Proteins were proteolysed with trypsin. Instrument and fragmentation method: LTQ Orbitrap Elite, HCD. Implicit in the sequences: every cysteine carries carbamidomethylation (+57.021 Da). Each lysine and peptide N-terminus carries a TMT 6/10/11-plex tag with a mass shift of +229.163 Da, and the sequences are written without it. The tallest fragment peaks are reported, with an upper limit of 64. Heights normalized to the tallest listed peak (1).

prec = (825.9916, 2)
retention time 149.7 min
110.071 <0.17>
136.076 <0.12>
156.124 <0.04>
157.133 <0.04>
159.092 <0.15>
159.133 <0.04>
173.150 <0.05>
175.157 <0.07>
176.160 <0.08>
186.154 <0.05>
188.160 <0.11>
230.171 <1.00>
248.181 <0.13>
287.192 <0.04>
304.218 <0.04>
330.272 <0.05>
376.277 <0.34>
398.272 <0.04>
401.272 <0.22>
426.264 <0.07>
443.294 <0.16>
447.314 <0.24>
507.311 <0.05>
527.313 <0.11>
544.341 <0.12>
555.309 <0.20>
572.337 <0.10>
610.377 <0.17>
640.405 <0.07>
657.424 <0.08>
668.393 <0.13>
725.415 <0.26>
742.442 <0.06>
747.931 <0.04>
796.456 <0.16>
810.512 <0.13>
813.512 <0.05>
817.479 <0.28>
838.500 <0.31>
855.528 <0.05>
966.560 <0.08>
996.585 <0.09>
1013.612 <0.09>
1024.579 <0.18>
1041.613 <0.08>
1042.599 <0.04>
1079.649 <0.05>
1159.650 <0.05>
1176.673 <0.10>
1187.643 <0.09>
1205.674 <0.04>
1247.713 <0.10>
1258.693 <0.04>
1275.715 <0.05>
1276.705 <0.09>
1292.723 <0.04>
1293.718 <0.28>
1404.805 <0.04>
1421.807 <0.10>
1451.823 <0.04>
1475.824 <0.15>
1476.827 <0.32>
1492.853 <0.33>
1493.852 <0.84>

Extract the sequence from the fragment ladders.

With m/z 825.9916 and charge 2+, the precursor has a neutral mass of 1649.969 Da.

y ions read from the C-terminal end; the starting point is water plus a proton (19.018):
y1 376.277: +357.259 = K(+229.16)
y2 447.314: +71.037 = A
y3 610.377: +163.063 = Y
y4 796.456: +186.079 = W
y6 966.560: +170.104 = a gap that fits A + V, or G + L/I (order open)
y7 1079.649: +113.089 = L/I
How far from the last y ion to MH+? 571.33 = a gap that fits R + W, after taking off the terminal +229.16 (order open)

Reading the b ions from the N-terminus, with a proton (1.007) as the start:
b1 287.192: +286.185 = G with the terminal +229.16
b2 443.294: +156.102 = R
b3 572.337: +129.043 = E
b5 742.442: +170.105 = a gap that fits A + V, or G + L/I (order open)
b6 855.528: +113.086 = L/I
b7 1041.613: +186.085 = W
b9 1275.715: +234.102 = a gap that fits A + Y, or F + S, or H + P (order open)
From the last b ion to the whole peptide (MH+, less water): 357.25 = K(+229.16)

Across the two ladders, b 742.442 to the complement of y 966.560: 57.02 = G

The matching peptide is GREIGLWYAK; 1649.966 Da is its calculated mass. The steps do not tell L from I, so the letters chosen there are not shown by the ladders.

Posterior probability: 0.99
Marked peaks:
y(1) 376.277
y(2) 447.314
y(3) 610.377
y(4) 796.456
y(6) 966.560
y(7) 1079.649
b(1) 287.192
b(2) 443.294
b(3) 572.337
b(5) 742.442
b(6) 855.528
b(7) 1041.613
b(9) 1275.715
b(2)-NH3 426.264
b(3)-NH3 555.309
b(4)-NH3 668.393
b(5)-NH3 725.415
b(6)-NH3 838.500
b(7)-NH3 1024.579
b(8)-NH3 1187.643
a(3) 544.341
a(7) 1013.612
a(9) 1247.713
prec-NH3²⁺ 817.479
imm Y 136.076
imm W 159.092
cleaved tag 230.171